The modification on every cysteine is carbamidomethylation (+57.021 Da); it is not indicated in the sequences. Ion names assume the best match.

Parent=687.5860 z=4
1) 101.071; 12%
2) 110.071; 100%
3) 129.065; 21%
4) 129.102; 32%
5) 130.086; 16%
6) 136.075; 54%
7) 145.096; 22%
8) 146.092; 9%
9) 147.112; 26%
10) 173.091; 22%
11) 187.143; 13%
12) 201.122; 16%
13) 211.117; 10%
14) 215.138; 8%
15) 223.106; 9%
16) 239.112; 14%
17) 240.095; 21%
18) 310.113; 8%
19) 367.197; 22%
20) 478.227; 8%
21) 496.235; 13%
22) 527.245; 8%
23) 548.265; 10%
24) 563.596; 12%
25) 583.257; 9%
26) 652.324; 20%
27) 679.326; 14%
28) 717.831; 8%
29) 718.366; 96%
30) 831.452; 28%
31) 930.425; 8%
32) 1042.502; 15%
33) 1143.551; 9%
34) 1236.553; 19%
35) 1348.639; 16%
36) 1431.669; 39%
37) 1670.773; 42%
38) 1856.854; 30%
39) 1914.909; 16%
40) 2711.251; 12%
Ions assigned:
- y1 +K, 147.11
- y3 +GY, 367.20
- y4 +E, 496.24
- y6 +GV, 652.32
- y9 +LNY, 1042.50
- y10 +T, 1143.55
- y1-H2O, 129.10
- y1-NH3, 130.09
- y4-H2O, 478.23
- y17-H2O, 1856.85
- b2-H2O, 239.11
- b2-NH3, 240.10
- b6-H2O, 718.37
- b10-NH3++, 583.26
- b11-NH3, 1236.55
- b12-H2O, 1348.64
- b17-H2O, 1914.91
- a1, 101.07
- int LT-CO, 187.14
- int LT, 215.14
- int HGD, 310.11
- immonium H, 110.07
- immonium Y, 136.08
Best hit: QQLTQHHGDHALTHTLNYGVEGYK
Match probability: 90%
Chemical formula: C120H179N37O38
Monoisotopic mass: 2746.3212 Da
Bonds covered: 6 of 23
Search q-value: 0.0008

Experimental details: Protease used: trypsin. Note that the instrument was Q Exactive. Fragment peaks have been charge-reduced to 1+ wherever their charge could be determined.